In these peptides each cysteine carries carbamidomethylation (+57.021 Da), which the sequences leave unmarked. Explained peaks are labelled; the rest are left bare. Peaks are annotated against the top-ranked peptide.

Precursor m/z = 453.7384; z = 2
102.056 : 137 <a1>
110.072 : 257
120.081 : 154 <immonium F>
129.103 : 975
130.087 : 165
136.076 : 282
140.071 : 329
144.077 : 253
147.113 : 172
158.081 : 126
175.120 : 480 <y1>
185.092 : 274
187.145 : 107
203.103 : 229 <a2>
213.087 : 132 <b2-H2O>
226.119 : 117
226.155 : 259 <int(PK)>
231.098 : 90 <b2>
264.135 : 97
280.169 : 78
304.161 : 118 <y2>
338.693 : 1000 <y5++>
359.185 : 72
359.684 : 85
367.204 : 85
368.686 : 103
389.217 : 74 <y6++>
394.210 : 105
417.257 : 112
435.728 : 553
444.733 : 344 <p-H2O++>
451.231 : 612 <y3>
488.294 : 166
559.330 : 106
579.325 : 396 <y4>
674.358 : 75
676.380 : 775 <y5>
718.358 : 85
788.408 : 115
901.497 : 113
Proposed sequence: ETPKFER
Match confidence: high
PTMs: none | Chemical formula: C40H63N11O13 | Theoretical neutral mass: 905.4607 Da | Explained intensity: 49% | Bond coverage: 6 of 6 | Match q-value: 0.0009 | Taxon: Plasmodium falciparum | Observed mass: 905.462 Da | Residues whose order the peaks leave open: none

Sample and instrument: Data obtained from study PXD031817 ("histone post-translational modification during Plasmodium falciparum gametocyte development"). The biological material was derived from Plasmodium falciparum 3D7. Recorded for this sample: strain: 3D7; material: gametocytes; extract: acid-extracted histones, in-gel digest. Digestion of the proteins employed trypsin. These spectra were measured on Q Exactive Plus.